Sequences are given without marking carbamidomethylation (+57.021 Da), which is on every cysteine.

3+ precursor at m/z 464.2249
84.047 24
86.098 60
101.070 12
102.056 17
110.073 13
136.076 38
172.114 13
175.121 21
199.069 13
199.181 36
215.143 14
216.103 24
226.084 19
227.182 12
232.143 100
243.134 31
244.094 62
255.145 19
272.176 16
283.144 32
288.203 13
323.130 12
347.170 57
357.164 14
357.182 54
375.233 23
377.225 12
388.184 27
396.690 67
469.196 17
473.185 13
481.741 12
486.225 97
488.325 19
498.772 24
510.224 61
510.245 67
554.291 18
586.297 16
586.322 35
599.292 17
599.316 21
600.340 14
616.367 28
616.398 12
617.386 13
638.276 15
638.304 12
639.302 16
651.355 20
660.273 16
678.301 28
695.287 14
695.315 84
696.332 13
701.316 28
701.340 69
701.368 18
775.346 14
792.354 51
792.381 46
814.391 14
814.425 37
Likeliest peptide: NELEIPGQYDGR (99%)
Molecular formula: C59H91N17O22 | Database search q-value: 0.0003 | Organism: Homo sapiens | Measured neutral mass: 1389.653 Da | Order taken from the database: N1-E2
Fragment assignments:
232.143 y2
486.225 b4
695.315 y6
396.690 y7++
244.094 b2
510.224 y4
86.098 Imm-L/I
347.170 y3
357.182 b3
792.354 y7
136.076 Imm-Y
283.144 internal PGQ
243.134 internal EL
678.301 y6-NH3
216.103 a2
175.121 y1
226.084 b2-H2O
599.292 b5
102.056 Imm-E
469.196 b4-NH3
775.346 y7-NH3
638.304 y5

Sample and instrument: Sampled organism(s): Homo sapiens. Sample conditions: strain: 585A1 induced pluripotent stem cell line; material: cells. Digested with trypsin. Tandem mass spectra were obtained on TripleTOF 5600.